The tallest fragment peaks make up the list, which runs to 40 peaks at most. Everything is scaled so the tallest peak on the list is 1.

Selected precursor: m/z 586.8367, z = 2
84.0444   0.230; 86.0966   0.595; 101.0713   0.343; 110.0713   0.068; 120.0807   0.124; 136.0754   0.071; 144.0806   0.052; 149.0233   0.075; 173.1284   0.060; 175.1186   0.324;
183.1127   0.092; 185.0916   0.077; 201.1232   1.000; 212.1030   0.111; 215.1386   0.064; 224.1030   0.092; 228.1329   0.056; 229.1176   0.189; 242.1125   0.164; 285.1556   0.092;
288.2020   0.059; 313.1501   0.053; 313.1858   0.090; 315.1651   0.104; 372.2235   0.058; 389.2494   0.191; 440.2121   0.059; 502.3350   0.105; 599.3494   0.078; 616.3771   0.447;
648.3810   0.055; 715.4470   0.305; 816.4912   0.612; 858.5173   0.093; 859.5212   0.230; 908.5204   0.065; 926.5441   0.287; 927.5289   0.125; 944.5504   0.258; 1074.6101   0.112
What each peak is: 84.0444 imm(Q-17) | 86.0966 imm(L/I) | 101.0713 imm(Q) | 175.1186 y1 | 201.1232 a2 | 215.1386 int. LT | 228.1329 int. NL | 229.1176 b2 | 288.2020 y2 | 315.1651 int. TVN | 372.2235 y3-17 | 389.2494 y3 | 440.2121 b4-18 | 502.3350 y4 | 599.3494 y5-17 | 616.3771 y5 | 715.4470 y6 | 816.4912 y7 | 926.5441 y8-18 | 927.5289 y8-17 | 944.5504 y8
Possible sequences:
* DLQTVNLTLR [0.50]
* DLQTVNITLR [0.50]
Observed mass: 1171.659 Da

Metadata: Species sampled: Schistosoma mansoni. Recorded for this sample: material: male head; time: adult, 45 days after mouse infection; sex: male. The peptides result from digestion with trypsin.